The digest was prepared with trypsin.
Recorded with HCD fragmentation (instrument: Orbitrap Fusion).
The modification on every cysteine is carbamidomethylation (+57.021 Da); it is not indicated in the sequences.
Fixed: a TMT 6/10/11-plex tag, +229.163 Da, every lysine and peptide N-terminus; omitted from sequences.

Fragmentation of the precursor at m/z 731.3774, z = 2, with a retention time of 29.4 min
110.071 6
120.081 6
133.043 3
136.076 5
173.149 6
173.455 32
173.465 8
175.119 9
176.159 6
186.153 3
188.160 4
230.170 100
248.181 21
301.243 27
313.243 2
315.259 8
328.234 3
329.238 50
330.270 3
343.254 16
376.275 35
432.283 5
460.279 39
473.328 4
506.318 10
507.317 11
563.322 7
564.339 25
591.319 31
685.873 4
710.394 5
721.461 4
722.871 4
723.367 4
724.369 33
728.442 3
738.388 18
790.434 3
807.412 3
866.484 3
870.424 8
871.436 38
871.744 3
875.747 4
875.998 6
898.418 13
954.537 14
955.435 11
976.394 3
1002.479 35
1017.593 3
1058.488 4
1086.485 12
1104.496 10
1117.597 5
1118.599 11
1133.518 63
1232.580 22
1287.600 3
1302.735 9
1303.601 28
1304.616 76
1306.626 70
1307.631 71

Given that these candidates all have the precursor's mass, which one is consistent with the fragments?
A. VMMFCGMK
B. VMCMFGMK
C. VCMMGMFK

Candidate A, VMMFCGMK.

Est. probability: 99%
Peak identities: 376.275 = y1; 507.317 = y2; 564.339 = y3; 724.369 = y4; 871.436 = y5; 1002.479 = y6; 1133.518 = y7; 329.238 = b1; 460.279 = b2; 591.319 = b3; 738.388 = b4; 898.418 = b5; 955.435 = b6; 1086.485 = b7; 301.243 = a1; 432.283 = a2; 563.322 = a3; 710.394 = a4; 870.424 = a5; 1058.488 = a7; 722.871 = precursor-NH3^2+; 120.081 = imm F; 133.043 = imm C(cam); 230.170 = cleaved tag; 723.367 = precursor-NH3^2+ M+1